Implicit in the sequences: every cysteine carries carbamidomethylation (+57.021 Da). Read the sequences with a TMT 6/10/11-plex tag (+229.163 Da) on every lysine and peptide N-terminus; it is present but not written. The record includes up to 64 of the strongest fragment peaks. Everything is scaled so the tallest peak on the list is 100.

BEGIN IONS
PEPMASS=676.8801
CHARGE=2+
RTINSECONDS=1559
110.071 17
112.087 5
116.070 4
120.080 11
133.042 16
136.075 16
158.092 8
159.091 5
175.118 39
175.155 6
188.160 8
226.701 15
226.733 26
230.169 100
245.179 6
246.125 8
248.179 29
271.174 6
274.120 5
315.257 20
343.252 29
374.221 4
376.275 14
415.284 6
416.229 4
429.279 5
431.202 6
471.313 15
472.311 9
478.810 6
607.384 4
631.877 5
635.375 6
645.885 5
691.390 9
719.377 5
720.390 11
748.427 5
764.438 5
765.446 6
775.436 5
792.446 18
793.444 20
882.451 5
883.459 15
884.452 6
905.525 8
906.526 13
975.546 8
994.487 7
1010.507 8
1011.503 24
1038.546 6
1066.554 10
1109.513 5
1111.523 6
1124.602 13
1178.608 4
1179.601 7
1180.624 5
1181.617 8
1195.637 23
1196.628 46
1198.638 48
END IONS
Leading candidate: IQYGTLCIR
How sure: almost certain, 99%
Lower-ranked matches: none found
Calculated monoisotopic mass: 1351.7485 Da
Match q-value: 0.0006
Annotated peaks: y1 175.12, y6 719.38, y7 882.45, y8 1010.51, b1 343.25, b2 471.31, b4 691.39, b5 792.45, b6 905.53, b8 1178.61, y1-NH3 158.09, y2-NH3 271.17, y3-NH3 431.20, b5-NH3 775.44, a1 315.26, a5 764.44, imm R-NH3 112.09, imm C(cam) 133.04, imm Y 136.08, cleaved tag 230.17, b2+i 472.31

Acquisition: The sample comes from Arabidopsis thaliana. Enzyme used for proteolysis: trypsin. These are HCD spectra acquired on Q Exactive.